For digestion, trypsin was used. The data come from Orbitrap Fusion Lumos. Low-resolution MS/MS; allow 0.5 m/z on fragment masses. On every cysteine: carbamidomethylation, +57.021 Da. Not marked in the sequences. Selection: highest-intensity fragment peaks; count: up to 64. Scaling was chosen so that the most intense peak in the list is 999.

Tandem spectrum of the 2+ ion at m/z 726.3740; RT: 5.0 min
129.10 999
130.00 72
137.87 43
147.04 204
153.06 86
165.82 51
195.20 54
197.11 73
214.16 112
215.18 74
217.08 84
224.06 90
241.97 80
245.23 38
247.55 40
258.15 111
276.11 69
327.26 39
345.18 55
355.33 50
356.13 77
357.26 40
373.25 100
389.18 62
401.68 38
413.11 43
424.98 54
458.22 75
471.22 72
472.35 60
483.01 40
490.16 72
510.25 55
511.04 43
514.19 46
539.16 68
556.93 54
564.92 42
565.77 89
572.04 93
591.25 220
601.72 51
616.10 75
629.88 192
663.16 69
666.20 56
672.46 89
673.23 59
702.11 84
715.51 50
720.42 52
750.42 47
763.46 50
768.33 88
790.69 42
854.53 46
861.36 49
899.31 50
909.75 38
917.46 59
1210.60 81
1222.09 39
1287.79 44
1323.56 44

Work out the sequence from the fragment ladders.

Precursor record: m/z 726.3740 | charge 2+ | neutral mass 1450.733 Da.

With water plus a proton (19.018) as the starting point, the y ladder from the C-terminus reads:
y1 147.04: +128.02 = K/Q
y2 276.11: +129.07 = E
y3 389.18: +113.07 = L/I
y4 490.16: +100.98 = T
y5 591.25: +101.09 = T
y6 720.42: +129.17 = E
y? 1210.60: +490.18 = a gap of unknown composition
y? 1323.56: +112.96 = L/I
The last y ion falls 128.18 short of MH+, which corresponds to K/Q

b ladder from the N-terminus, baseline proton = 1.007:
b2 241.97: +240.96 = possibly K/Q + L/I
b3 373.25: +131.28 = M

The complement of y 720.42 lies 359.08 from b 373.25: a gap of unknown composition

That gives (K/Q)LM<359.08>ETTLE(K/Q); these steps do not settle the rest. L is written for L/I.

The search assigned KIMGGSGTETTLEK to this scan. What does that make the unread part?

359.08 Da is GGSGT, whose residues add up to 359.144.
Its calculated mass is 1450.734 Da, and the precursor gives 1450.733.

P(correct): 99%
Peak labels:
* 147.04 = y1
* 276.11 = y2
* 389.18 = y3
* 490.16 = y4
* 591.25 = y5
* 720.42 = y6
* 1210.60 = y12
* 1323.56 = y13
* 241.97 = b2
* 373.25 = b3
* 129.10 = y1-H2O
* 258.15 = y2-H2O
* 224.06 = b2-H2O
* 355.33 = b3-H2O
* 356.13 = b3-NH3
* 413.11 = b4-NH3
* 214.16 = a2
* 345.18 = a3